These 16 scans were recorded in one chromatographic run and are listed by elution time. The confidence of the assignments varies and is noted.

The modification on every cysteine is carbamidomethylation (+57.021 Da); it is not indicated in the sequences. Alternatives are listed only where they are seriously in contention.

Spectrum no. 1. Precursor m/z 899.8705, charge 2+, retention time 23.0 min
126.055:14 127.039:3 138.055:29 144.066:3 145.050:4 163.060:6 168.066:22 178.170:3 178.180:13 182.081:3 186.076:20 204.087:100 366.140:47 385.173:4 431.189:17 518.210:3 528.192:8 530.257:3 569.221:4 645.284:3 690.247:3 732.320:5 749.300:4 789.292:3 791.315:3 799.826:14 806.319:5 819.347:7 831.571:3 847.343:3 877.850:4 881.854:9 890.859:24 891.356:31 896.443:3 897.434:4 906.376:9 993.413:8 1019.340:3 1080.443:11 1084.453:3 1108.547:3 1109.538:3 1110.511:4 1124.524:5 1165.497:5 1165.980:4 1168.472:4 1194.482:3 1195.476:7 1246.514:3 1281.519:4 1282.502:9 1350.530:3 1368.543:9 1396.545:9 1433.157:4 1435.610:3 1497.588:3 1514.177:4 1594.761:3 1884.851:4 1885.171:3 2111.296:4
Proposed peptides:
1) AQ(deam)TTN(deam)SNSSSSSDVSTHS, 90%
2) AQ(deam)TTNSN(deam)SSSSSDVSTHS, 5%
Same sequence; the site is what is uncertain.
Molecular formula: C67H107N21O37 | Measured neutral mass: 1797.726 Da
Labelled peaks for the leading candidate: b4-H2O (385.173); y4 (431.189); b5 (518.210); y5 (530.257); y6 (645.284); y7 (732.320); y15²⁺ (749.300); b8-NH3 (789.292); y16-NH3²⁺ (791.315); y16²⁺ (799.826); b8 (806.319); y8 (819.347); b17²⁺ (847.343); precursor-H2O²⁺ (890.859); precursor-NH3²⁺ (891.356); y9 (906.376); y10 (993.413); y11 (1080.443); y12 (1194.482); y13 (1281.519); b14-H2O (1350.530); b14 (1368.543); y14 (1396.545); y15 (1497.588)

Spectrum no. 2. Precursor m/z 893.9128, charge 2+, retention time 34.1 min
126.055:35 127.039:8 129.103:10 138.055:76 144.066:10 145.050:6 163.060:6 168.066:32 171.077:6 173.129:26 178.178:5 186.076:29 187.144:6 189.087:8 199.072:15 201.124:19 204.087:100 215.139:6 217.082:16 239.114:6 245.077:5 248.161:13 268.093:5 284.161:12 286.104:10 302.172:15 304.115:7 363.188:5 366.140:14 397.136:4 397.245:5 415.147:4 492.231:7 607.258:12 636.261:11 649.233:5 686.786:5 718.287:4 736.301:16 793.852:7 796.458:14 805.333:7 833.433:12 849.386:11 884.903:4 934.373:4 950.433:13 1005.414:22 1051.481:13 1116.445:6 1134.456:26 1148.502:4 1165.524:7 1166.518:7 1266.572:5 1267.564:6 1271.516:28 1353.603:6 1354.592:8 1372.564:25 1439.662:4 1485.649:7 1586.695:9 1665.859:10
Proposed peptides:
1) TVTLTHEAERPDSSED, 99%
Molecular formula: C72H115N21O32 | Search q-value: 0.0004 | Taxon: Mus musculus | Measured neutral mass: 1785.811 Da | Termini: one end was not made by the enzyme
Labelled peaks: a2 (173.129); b2 (201.124); y2-H2O (245.077); b3-H2O (284.161); internal SSE-H2O (286.104); b3 (302.172); internal SSE (304.115); b4-H2O (397.245); y11²⁺ (636.261); y6 (649.233); y12²⁺ (686.786); y14²⁺ (793.852); y7 (805.333); precursor-H2O²⁺ (884.903); y8 (934.373); y9 (1005.414); y10-H2O (1116.445); y10 (1134.456); y11 (1271.516); y12 (1372.564); y13 (1485.649); y14 (1586.695)

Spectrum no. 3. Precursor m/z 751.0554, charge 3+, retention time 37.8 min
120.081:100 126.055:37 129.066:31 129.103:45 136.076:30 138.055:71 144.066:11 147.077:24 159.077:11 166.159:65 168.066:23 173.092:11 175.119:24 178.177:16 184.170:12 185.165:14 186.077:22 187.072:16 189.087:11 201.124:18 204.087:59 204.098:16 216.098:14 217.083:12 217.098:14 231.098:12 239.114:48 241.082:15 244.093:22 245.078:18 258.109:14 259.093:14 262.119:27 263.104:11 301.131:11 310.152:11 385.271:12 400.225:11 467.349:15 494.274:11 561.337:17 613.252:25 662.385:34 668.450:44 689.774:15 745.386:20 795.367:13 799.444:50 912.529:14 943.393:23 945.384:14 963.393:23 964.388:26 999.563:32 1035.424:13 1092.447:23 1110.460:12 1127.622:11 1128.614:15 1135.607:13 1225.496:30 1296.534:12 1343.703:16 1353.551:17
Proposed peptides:
1) HTALAANTQSQ(deam)QSIHTTTLAR, 70%
2) HTALAANTQSQQ(deam)SIHTTTLAR, 15%
3) HTALAANTQ(deam)SQQSIHTTTLAR, 5%
Same sequence; the site is what is uncertain.
Taxon: Mus musculus | Measured neutral mass: 2250.144 Da
Labelled peaks for the leading candidate: y1 (175.119); b2 (239.114); b3 (310.152); y7²⁺ (400.225); b5 (494.274); y5 (561.337); y6 (662.385); precursor-NH3³⁺ (745.386); y7 (799.444); y8 (912.529); y9 (999.563); y10 (1127.622); y12 (1343.703)

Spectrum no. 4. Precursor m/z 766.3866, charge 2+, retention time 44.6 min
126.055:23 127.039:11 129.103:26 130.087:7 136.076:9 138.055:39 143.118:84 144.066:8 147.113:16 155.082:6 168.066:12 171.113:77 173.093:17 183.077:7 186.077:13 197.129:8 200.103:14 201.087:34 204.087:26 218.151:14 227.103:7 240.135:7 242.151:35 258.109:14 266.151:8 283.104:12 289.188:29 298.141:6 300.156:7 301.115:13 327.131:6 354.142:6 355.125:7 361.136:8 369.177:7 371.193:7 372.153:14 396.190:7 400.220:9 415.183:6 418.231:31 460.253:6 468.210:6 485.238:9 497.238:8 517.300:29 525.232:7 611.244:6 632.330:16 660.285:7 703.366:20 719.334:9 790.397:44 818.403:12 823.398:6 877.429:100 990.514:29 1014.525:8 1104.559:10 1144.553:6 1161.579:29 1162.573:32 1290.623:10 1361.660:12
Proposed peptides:
1) AVAQ(deam)GNLSSADVQ(deam)AAK, 99%
Molecular formula: C63H106N18O26 | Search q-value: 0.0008 | Taxon: Mus musculus | Measured neutral mass: 1530.759 Da
Labelled peaks: y1-H2O (129.103); y1-NH3 (130.087); a2 (143.118); y1 (147.113); b2 (171.113); internal AQ(deam)-CO (173.093); internal AQ(deam) (201.087); y2 (218.151); b3 (242.151); internal AQ(deam)G (258.109); y3 (289.188); internal VAQ(deam) (300.156); internal Q(deam)GN (301.115); internal SSAD (361.136); b4 (371.193); internal AQ(deam)GN (372.153); y4-H2O (400.220); internal ADVQ(deam) (415.183); y4 (418.231); y5 (517.300); b6-NH3 (525.232); y6 (632.330); y7 (703.366); y8 (790.397); y9 (877.429); y10 (990.514); y11 (1104.559); y12-NH3 (1144.553); y12 (1161.579); y12+i (1162.573); y13 (1290.623); y14 (1361.660)

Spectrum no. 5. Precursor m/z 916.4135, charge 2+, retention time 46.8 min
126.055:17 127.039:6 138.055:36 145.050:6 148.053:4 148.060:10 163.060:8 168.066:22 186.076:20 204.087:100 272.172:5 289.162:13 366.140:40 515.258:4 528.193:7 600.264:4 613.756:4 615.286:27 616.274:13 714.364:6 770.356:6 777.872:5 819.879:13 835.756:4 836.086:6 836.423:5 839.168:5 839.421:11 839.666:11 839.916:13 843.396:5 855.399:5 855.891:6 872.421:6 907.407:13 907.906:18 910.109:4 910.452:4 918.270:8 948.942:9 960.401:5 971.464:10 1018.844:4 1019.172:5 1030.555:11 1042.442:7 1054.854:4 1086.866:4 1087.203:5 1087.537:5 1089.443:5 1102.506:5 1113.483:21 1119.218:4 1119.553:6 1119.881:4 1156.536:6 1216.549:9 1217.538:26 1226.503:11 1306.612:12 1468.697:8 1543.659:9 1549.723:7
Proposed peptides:
1) YQ(deam)LSIHETEDPNDNR, 98%
Molecular formula: C76H114N22O31 | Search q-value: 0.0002 | Measured neutral mass: 1830.812 Da
Labelled peaks: y2 (289.162); b10-H2O²⁺ (600.264); y10²⁺ (613.756); y5 (615.286); y13²⁺ (770.356); b7 (872.421); precursor-H2O²⁺ (907.407); precursor-H2O²⁺+i (907.906); y8 (960.401); y9 (1089.443); b9 (1102.506); b10 (1217.538); y10 (1226.503); b13 (1543.659)

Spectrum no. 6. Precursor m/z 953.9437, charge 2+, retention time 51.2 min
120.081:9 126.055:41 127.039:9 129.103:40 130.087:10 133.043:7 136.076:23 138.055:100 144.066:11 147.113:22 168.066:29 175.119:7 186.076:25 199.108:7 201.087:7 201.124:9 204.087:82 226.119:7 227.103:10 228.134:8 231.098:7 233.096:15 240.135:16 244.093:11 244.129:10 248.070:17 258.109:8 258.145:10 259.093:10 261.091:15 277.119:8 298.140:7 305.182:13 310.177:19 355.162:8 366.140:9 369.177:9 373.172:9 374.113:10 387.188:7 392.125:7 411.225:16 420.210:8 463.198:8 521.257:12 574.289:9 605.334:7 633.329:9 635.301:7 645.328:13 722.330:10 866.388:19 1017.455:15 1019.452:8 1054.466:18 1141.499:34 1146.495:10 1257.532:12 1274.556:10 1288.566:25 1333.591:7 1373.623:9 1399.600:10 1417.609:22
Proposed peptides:
1) KEEFVQEGAQ(deam)DAYTYK, 95%
Molecular formula: C85H123N19O31 | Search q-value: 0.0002 | Taxon: Mus musculus | Measured neutral mass: 1905.873 Da
Labelled peaks: F immonium (120.081); y1-H2O (129.103); y1-NH3 (130.087); Y immonium (136.076); y1 (147.113); b2-H2O (240.135); internal EGA (258.109); b2 (258.145); y2 (310.177); b3-H2O (369.177); b3 (387.188); y3 (411.225); y4 (574.289); a5 (605.334); b5 (633.329); y5 (645.328); y9 (1017.455); y10 (1146.495); y11-NH3 (1257.532); y11 (1274.556); b12 (1333.591); y12 (1373.623)

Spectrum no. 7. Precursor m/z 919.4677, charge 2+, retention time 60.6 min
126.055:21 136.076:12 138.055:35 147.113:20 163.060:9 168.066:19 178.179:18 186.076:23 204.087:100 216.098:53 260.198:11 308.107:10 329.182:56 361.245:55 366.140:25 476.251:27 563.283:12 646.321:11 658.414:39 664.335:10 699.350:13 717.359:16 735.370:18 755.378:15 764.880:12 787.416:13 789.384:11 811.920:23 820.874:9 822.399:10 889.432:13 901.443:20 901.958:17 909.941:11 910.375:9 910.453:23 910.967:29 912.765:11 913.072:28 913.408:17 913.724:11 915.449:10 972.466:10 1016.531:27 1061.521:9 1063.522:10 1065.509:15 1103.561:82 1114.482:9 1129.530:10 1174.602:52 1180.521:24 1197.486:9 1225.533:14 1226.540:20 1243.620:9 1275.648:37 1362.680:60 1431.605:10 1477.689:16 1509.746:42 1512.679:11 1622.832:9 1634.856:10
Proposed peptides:
1) SQIFSTASDNQ(deam)PTVTIK, 70%
2) SQIFSTASDN(deam)QPTVTIK, 25%
Same sequence; the site is what is uncertain.
Measured neutral mass: 1836.921 Da
Labelled peaks for the leading candidate: y1 (147.113); b2 (216.098); y2 (260.198); b3 (329.182); y3 (361.245); b4 (476.251); b5 (563.283); b6-H2O (646.321); y6 (658.414); b6 (664.335); b7-H2O (717.359); b7 (735.370); y14²⁺ (755.378); y15²⁺ (811.920); b8 (822.399); precursor-H2O²⁺ (910.453); y9 (1016.531); y10 (1103.561); y11 (1174.602); b11 (1180.521); y12 (1275.648); y13 (1362.680); b14 (1477.689); y14 (1509.746); y15 (1622.832)

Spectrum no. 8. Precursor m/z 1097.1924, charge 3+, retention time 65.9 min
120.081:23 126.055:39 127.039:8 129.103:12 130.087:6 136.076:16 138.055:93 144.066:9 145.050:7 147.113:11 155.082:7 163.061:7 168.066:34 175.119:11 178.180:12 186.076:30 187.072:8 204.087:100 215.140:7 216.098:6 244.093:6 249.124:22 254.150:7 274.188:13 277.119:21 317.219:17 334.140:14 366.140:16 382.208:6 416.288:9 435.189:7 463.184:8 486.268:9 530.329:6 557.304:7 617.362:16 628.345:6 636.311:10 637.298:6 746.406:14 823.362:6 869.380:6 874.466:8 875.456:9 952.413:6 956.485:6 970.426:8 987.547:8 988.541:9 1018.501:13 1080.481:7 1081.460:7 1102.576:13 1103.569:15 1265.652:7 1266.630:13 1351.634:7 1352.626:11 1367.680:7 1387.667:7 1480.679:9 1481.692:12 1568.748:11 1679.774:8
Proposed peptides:
1) FEGEPATHTQPGVQ(deam)LQSNTYDLQ(deam)ESNVGLK, 60%
2) FEGEPATHTQPGVQ(deam)LQSN(deam)TYDLQESNVGLK, 20%
Same sequence; the site is what is uncertain.
Taxon: Mus musculus | Measured neutral mass: 3288.555 Da
Labelled peaks for the leading candidate: F immonium (120.081); y1-H2O (129.103); y1-NH3 (130.087); Y immonium (136.076); y1 (147.113); a2 (249.124); internal PGV (254.150); b2 (277.119); y3 (317.219); b3 (334.140); internal QPGV (382.208); y4 (416.288); b8²⁺ (435.189); b4 (463.184); y5 (530.329); y6 (617.362); internal PATHTQ (636.311); y7 (746.406); b8 (869.380); y8 (875.456); b9-H2O (952.413); b9 (970.426); y9 (988.541); b10-H2O (1080.481); b10-NH3 (1081.460); y10 (1103.569); y11 (1266.630); b13 (1351.634); b13+i (1352.626); y12 (1367.680); b14 (1480.679); b14+i (1481.692); y14 (1568.748); y15-NH3 (1679.774)

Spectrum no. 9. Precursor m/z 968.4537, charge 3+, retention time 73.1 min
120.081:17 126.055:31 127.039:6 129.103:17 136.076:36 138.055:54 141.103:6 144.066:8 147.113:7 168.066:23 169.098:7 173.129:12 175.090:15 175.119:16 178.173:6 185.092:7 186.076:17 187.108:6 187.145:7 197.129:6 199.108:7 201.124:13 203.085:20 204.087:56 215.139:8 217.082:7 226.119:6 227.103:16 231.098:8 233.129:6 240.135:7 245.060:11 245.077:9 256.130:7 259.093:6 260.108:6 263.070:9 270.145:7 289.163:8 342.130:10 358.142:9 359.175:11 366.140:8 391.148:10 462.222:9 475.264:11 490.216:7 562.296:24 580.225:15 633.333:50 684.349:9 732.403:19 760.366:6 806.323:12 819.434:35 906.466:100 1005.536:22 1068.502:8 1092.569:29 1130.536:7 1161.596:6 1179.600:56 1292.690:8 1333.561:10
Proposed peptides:
1) MAMGVSALTHS(ph)PSSSSISSVSSVASSVGGR, 45%
2) MAMGVS(ph)ALTHSPSSSSISSVSSVASSVGGR, 15%
3) MAMGVSALT(ph)HSPSSSSISSVSSVASSVGGR, 10%
4) MAMGVSALTHSPSS(ph)SSISSVSSVASSVGGR, 10%
Same sequence; the site is what is uncertain.
Measured neutral mass: 2902.339 Da
Labelled peaks for the leading candidate: internal VS-H2O (169.098); internal SI-CO (173.129); a2 (175.090); y1 (175.119); internal PS (185.092); internal VS (187.108); internal LT-CO (187.145); internal LT-H2O (197.129); internal SI (201.124); b2 (203.085); internal LT (215.139); internal AMG (260.108); y3 (289.163); internal AMGV (359.175); b4 (391.148); a5 (462.222); y5 (475.264); b5 (490.216); y6 (562.296); y7 (633.333); y8 (732.403); y9 (819.434); y10 (906.466); y11 (1005.536); b11-H3PO4 (1068.502); y12 (1092.569); y13-H2O (1161.596); y13 (1179.600); y14 (1292.690)

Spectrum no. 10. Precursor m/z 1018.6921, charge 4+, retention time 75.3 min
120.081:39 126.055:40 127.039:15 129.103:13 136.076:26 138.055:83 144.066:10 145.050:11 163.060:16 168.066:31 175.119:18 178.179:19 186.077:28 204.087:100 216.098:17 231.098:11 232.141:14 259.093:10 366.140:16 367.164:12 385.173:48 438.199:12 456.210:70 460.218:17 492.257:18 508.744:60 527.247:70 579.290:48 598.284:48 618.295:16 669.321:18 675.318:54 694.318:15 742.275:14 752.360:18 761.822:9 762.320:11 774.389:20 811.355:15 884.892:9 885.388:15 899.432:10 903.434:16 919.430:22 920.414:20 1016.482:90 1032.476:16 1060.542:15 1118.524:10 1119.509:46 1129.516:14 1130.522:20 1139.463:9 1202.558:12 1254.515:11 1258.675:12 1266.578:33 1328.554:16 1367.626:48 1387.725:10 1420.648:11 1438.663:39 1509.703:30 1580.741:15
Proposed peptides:
1) DNSGSHGSPTSGMLHGVFFSCN(deam)TEFNTGQPPQDSPYGR picked at isotope +1, 65%
2) DNSGSHGSPTSGMLHGVFFSCNTEFNTGQ(deam)PPQDSPYGR picked at isotope +1, 10%
3) DNSGSHGSPTSGMLHGVFFSCN(deam)TEFNTGQ(deam)PPQDSPYGR, 5%
Either deamidation, or the instrument picked a heavier isotope.
Measured neutral mass: 4070.739 Da (M+1 peak)
Labelled peaks for the leading candidate: F immonium (120.081); Y immonium (136.076); y1 (175.119); y2 (232.141); internal PPQD (438.199); y8²⁺ (460.218); y4 (492.257); y9²⁺ (508.744); y5 (579.290); y6 (694.318); b8 (742.275); b16²⁺ (761.822); b16²⁺+i (762.320); b17²⁺ (811.355); b18²⁺ (884.892); b18²⁺+i (885.388); y8 (919.430); y9 (1016.482); b22²⁺ (1139.463); b24²⁺ (1254.515); b14 (1328.554)

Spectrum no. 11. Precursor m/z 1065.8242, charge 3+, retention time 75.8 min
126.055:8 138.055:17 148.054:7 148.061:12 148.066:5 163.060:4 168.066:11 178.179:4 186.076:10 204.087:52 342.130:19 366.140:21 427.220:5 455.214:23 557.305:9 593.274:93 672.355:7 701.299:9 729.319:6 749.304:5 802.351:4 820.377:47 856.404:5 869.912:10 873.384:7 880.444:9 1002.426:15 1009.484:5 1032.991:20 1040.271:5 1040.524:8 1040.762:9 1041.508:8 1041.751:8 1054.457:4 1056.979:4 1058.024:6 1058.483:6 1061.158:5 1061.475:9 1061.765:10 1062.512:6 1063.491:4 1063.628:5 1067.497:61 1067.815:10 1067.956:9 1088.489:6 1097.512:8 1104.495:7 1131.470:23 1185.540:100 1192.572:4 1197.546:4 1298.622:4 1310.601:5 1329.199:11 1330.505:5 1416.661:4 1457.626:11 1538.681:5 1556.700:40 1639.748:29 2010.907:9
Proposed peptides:
1) IDEDEVTAEEPSAAVPDEIPPLEGDEDASR, 90%
Molecular formula: C133H207N33O58 | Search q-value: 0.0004 | Measured neutral mass: 3194.451 Da | Termini: one end was not made by the enzyme
Labelled peaks: internal PDE (342.130); internal PDEI (455.214); y11²⁺ (593.274); b6 (701.299); y7 (749.304); b7 (802.351); y15²⁺ (820.377); y16²⁺ (869.912); b8 (873.384); b9 (1002.426); y20²⁺ (1032.991); y10 (1088.489); y21²⁺ (1097.512); b10 (1131.470); y11 (1185.540); y23²⁺ (1197.546); y12 (1298.622); b14 (1457.626); b15-H2O (1538.681); b15 (1556.700); y15 (1639.748); b19 (2010.907)

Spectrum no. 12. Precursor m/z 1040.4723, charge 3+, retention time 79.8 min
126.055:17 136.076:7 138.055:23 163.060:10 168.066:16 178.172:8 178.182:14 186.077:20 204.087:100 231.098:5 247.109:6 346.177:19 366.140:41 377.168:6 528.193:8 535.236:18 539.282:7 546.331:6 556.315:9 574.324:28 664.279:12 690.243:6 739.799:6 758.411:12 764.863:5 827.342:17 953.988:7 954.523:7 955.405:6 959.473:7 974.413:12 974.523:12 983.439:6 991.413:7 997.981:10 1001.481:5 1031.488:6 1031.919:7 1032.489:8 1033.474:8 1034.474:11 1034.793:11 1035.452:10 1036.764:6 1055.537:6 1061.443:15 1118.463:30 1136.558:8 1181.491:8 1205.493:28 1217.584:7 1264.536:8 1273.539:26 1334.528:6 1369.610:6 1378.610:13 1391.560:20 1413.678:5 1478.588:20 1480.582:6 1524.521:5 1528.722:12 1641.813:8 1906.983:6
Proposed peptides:
1) YTVPLPSPVQDSEN(deam)LSGESGSFYEGTDDK, 50%
2) YTVPLPSPVQ(deam)DSENLSGESGSFYEGTDDK, 45%
Same sequence; the site is what is uncertain.
Measured neutral mass: 3118.395 Da
Labelled peaks for the leading candidate: Y immonium (136.076); y4-NH3²⁺ (231.098); b2-H2O (247.109); b3-H2O (346.177); y3 (377.168); y5 (535.236); a5 (546.331); b5-H2O (556.315); b5 (574.324); y6 (664.279); y14²⁺ (739.799); b7 (758.411); y7 (827.342); b9 (954.523); y8 (974.413); precursor-H2O³⁺ (1034.474); precursor-NH3³⁺ (1034.793); y9 (1061.443); y10 (1118.463); y22²⁺ (1181.491); y11 (1205.493); y24-H2O²⁺ (1264.536); y24²⁺ (1273.539); y12 (1334.528); y26-H2O²⁺ (1369.610); y26²⁺ (1378.610); y13 (1391.560); b13 (1413.678); y14 (1478.588); b14 (1528.722); b15 (1641.813)

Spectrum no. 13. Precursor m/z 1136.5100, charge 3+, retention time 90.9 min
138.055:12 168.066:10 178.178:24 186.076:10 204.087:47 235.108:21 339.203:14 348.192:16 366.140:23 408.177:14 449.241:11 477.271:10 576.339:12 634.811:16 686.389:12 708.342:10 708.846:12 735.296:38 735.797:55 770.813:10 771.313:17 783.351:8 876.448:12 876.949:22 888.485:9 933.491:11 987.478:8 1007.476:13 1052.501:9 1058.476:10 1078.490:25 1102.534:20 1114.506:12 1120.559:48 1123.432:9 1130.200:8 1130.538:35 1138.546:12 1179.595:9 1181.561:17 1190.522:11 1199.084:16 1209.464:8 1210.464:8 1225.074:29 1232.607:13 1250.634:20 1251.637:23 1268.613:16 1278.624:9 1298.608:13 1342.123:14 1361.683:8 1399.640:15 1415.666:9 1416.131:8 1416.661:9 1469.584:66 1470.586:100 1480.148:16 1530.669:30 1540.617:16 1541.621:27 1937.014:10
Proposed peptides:
1) AYITCDSFSSATESTAAN(deam)IFPVLEDHTSENK picked at isotope +1, 80%
Measured neutral mass: 3406.508 Da (M+1 peak)
Labelled peaks: b2 (235.108); b3 (348.192); b4 (449.241); y11²⁺ (634.811); y12²⁺ (708.342); y12²⁺+i (708.846); y18²⁺ (987.478); y22²⁺ (1181.561); y23²⁺ (1225.074); y11 (1268.613); y24²⁺ (1298.608); y25²⁺ (1342.123); y26²⁺ (1399.640)

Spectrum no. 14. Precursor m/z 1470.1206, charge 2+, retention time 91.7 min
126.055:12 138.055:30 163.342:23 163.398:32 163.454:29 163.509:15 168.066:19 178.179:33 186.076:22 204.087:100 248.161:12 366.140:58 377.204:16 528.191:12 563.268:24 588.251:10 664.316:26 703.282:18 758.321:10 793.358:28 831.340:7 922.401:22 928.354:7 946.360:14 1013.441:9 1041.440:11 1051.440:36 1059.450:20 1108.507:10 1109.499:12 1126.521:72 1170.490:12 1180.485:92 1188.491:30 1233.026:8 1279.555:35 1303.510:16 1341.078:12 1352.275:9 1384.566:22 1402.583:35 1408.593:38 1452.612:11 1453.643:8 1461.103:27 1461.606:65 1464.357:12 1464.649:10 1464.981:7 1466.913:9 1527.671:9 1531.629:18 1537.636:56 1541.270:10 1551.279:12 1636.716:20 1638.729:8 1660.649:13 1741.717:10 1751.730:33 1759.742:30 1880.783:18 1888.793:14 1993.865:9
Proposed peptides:
1) EQ(deam)SELDQDLEDVEEVEEEETGEETK, 95%
Molecular formula: C118H183N27O60 | Taxon: Mus musculus | Measured neutral mass: 2938.227 Da
Labelled peaks: y2 (248.161); y3 (377.204); y5 (563.268); b5 (588.251); y6 (664.316); b6 (703.282); y7 (793.358); b7 (831.340); y8 (922.401); b8-H2O (928.354); b8 (946.360); b9-H2O (1041.440); y9 (1051.440); b9 (1059.450); b10-H2O (1170.490); y10 (1180.485); b10 (1188.491); y21²⁺ (1233.026); y11 (1279.555); b11 (1303.510); y23²⁺ (1341.078); b12-H2O (1384.566); b12 (1402.583); y12 (1408.593); precursor-H2O²⁺ (1461.103); precursor-NH3²⁺ (1461.606); b13 (1531.629); y13 (1537.636); y14 (1636.716); b14 (1660.649); b15-H2O (1741.717); y15 (1751.730); b15 (1759.742); y16 (1880.783); b16 (1888.793); y17 (1993.865)

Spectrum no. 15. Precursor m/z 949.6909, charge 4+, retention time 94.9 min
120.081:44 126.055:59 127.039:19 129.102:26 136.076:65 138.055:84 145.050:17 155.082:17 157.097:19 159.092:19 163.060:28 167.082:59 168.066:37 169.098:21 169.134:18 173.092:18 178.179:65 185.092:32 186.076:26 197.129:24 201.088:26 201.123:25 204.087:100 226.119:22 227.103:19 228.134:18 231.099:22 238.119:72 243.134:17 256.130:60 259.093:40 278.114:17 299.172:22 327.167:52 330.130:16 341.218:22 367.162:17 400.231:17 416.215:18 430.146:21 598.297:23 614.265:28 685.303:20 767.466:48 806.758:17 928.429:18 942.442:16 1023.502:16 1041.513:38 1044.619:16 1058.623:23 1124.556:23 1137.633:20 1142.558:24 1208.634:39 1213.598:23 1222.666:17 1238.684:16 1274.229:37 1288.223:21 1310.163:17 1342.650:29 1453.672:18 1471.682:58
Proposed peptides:
1) LGLGIDEDEVTAEEPSAAVPDEIPPLEGDEDASRME, 60%
Measured neutral mass: 3794.734 Da
Labelled peaks: b4 (341.218); b9 (942.442); b10-H2O (1023.502); b10 (1041.513); b11-H2O (1124.556); b11 (1142.558); b12 (1213.598); b13 (1342.650); b14-H2O (1453.672); b14 (1471.682)

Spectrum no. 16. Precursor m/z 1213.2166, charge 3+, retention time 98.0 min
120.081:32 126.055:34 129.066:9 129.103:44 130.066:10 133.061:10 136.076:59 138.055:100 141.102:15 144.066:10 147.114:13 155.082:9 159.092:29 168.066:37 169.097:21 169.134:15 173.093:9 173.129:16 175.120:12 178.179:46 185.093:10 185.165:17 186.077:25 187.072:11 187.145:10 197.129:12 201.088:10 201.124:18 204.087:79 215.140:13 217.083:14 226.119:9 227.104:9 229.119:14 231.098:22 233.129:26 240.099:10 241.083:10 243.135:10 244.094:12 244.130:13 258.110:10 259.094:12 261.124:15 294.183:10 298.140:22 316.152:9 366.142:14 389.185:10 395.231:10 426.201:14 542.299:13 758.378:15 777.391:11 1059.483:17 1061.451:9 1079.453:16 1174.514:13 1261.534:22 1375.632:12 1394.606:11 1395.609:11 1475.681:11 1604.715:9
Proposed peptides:
1) EALKDEYDDLSDLTPAQ(deam)QETLSDWDSQ(deam)FTFK, 40%
2) EALKDEYDDLSDLTPAQQ(deam)ETLSDWDSQ(deam)FTFK, 30%
3) EALKDEYDDLSDLTPAQQETLSDWDSQ(deam)FTFK picked at isotope +1, 15%
Measured neutral mass: 3636.628 Da
Labelled peaks for the leading candidate: F immonium (120.081); y1-H2O (129.103); Y immonium (136.076); y1 (147.114); W immonium (159.092); a2 (173.093); b2 (201.088); y2 (294.183); internal PAQ(deam) (298.140); internal DLS (316.152); y3 (395.231); internal PAQ(deam)Q (426.201); y4 (542.299); y6 (758.378); y8 (1059.483); b9-H2O (1061.451); b9 (1079.453); y9 (1174.514); y10 (1261.534); b12 (1394.606); b12+i (1395.609); y12 (1475.681); y13 (1604.715)

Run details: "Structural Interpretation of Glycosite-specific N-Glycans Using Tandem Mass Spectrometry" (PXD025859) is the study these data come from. Sample details: organism: Mus musculus; material: brain; treatment: sialidase. The protease here was trypsin. Instrument: Orbitrap Fusion Lumos; fragmentation: HCD.